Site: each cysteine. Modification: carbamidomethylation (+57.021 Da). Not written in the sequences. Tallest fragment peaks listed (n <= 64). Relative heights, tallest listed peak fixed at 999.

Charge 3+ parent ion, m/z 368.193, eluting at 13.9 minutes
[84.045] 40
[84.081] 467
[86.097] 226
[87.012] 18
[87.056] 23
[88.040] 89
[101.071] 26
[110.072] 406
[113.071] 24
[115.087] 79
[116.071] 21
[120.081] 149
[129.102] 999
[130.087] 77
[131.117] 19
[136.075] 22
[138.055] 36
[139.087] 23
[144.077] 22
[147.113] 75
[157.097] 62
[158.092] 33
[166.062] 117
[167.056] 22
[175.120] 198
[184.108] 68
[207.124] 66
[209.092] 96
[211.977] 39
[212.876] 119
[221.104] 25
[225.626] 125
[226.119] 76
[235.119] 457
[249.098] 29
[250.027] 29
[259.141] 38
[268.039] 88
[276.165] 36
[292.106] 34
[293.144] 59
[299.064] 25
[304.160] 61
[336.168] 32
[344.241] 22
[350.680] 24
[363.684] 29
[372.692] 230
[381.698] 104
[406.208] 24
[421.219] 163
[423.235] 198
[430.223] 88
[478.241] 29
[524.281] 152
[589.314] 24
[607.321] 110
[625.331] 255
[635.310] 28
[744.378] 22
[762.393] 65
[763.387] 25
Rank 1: DKPHTTFTR [0.99]
Mods: none | Formula: C48H75N15O15 | Calculated monoisotopic mass: 1101.5567 Da | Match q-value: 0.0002 | From protein: J domain-containing protein (DPMN_086129, A0A9D4BDF2) | Protein's organism: Dreissena polymorpha | Observed mass: 1101.557 Da | Residues the ladder does not order: D1-K2
Peak annotations: immonium K-NH3 = 84.081; a1 = 88.040; immonium H = 110.072; immonium F = 120.081; y1-NH3 = 158.092; y1 = 175.120; b2-H2O = 226.119; y2-NH3 = 259.141; y2 = 276.165; y5-H2O²⁺ = 304.160; internal PHT = 336.168; y6-H2O²⁺ = 372.692; y6²⁺ = 381.698; y3-NH3 = 406.208; y7-H2O²⁺ = 421.219; y3 = 423.235; y7²⁺ = 430.223; b4 = 478.241; y4 = 524.281; y5-H2O = 607.321; y5 = 625.331; y6-H2O = 744.378; y6 = 762.393

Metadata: Sample species: Dreissena polymorpha. Proteins were subjected to digestion with trypsin. Acquisition instrument: Q Exactive.